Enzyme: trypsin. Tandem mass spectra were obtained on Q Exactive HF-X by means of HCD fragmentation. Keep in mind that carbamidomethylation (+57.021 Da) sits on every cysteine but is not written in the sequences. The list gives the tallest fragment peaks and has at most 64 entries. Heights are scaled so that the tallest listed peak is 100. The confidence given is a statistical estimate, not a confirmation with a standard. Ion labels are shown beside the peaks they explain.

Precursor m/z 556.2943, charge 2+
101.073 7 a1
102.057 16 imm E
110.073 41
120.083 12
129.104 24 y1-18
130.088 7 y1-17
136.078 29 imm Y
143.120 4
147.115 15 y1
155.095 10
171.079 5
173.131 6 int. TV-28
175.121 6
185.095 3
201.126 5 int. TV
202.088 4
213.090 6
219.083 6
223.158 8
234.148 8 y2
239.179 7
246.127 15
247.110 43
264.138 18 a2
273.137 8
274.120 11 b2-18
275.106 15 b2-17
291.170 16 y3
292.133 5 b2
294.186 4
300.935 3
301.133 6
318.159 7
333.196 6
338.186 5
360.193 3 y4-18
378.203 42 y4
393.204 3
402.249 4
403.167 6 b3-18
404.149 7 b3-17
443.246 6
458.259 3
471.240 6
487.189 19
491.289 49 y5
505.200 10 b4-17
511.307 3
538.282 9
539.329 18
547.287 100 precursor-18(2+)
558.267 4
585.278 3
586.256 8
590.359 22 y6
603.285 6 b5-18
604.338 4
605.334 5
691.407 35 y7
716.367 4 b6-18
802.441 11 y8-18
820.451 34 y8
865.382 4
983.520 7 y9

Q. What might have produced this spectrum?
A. QYETVLSGSK
Estimated confidence: confident, 99%
Alternatives: none close

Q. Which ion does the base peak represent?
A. Peak at m/z 547.287, assigned precursor-18(2+): the whole peptide after loss of water.

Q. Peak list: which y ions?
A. y1, y2, y3, y4, y5, y6, y7, y8 and y9.

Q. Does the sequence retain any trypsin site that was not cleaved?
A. Zero missed sites.